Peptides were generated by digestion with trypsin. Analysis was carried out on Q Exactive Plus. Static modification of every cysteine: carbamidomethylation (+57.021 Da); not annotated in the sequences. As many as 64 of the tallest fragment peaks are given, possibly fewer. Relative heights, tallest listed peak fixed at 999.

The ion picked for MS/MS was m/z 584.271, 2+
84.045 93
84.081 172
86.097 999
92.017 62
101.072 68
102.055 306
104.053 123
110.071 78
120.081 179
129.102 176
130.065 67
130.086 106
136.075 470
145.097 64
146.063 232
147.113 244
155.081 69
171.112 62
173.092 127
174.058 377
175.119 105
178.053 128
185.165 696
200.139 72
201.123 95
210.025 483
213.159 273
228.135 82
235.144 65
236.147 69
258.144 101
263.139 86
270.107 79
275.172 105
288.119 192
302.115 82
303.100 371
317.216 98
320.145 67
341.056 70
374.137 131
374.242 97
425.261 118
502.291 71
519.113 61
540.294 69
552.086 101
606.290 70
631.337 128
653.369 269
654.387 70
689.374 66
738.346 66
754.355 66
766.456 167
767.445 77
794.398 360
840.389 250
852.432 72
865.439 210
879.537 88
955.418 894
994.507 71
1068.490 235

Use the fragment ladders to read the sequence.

The precursor ion (m/z 584.271, charge 2+) has a neutral mass of 1166.527 Da.

Here is the y series, read from the C-terminus and starting from water plus a proton (19.018):
y1 147.113: +128.095 = K
y2 275.172: +128.059 = Q
y3 374.242: +99.070 = V
y4 502.291: +128.049 = Q
y5 631.337: +129.046 = E
y6 794.398: +163.061 = Y
y7 865.439: +71.041 = A
The whole peptide (MH+) lies 302.10 above the last y ion, matching unidentified residues

With a proton (1.007) as the starting point, the b ladder from the N-terminus reads:
b1 174.058: +173.051 = M with the terminal +42.01
b2 303.100: +129.042 = E
b3 374.137: +71.037 = A

The peptide matched here is (+42.01)-MEAYEQVQK; its mass is calculated as 1166.528 Da.

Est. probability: 99%
Peak labels: 84.045 [imm E-18] | 84.081 [imm K-17] | 101.072 [imm Q] | 102.055 [imm E] | 104.053 [imm M] | 129.102 [y1-18] | 130.086 [y1-17] | 136.075 [imm Y] | 146.063 [a1] | 147.113 [y1] | 174.058 [b1] | 258.144 [y2-17] | 275.172 [y2] | 303.100 [b2] | 374.137 [b3] | 374.242 [y3] | 502.291 [y4] | 631.337 [y5] | 794.398 [y6] | 865.439 [y7]